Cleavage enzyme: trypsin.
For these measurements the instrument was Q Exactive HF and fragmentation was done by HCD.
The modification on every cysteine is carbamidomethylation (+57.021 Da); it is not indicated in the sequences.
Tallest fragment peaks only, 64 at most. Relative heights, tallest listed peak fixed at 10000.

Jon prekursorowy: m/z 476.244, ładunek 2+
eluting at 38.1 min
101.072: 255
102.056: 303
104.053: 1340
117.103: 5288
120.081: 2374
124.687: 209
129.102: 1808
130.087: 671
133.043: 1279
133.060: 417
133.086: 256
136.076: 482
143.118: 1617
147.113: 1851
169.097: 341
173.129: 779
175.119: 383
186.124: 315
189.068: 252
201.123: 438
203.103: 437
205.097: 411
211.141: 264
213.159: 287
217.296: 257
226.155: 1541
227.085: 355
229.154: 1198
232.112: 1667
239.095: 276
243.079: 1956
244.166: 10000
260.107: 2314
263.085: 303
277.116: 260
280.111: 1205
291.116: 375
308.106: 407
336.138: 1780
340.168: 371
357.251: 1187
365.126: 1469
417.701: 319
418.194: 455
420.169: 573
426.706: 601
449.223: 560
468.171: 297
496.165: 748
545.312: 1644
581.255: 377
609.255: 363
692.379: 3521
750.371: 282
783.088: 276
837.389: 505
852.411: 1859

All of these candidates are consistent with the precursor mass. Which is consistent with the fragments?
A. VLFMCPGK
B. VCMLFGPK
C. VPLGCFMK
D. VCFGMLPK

Answer: D
b and y ion matches: 4 for A, 6 for B, 3 for C and 8 for D.

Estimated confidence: firm, 99%
Interpreted peaks: 104.053 = M immonium | 120.081 = F immonium | 129.102 = y1-H2O | 130.087 = y1-NH3 | 133.043 = C(cam) immonium | 147.113 = y1 | 189.068 = int GM | 205.097 = int FG | 226.155 = y2-H2O | 232.112 = a2 | 244.166 = y2 | 260.107 = b2 | 280.111 = int CF-CO | 308.106 = int CF | 336.138 = int FGM | 357.251 = y3 | 365.126 = int CFG | 418.194 = y7-NH3 2+ | 426.706 = y7 2+ | 449.223 = int FGML | 496.165 = int CFGM | 545.312 = y5 | 692.379 = y6 | 852.411 = y7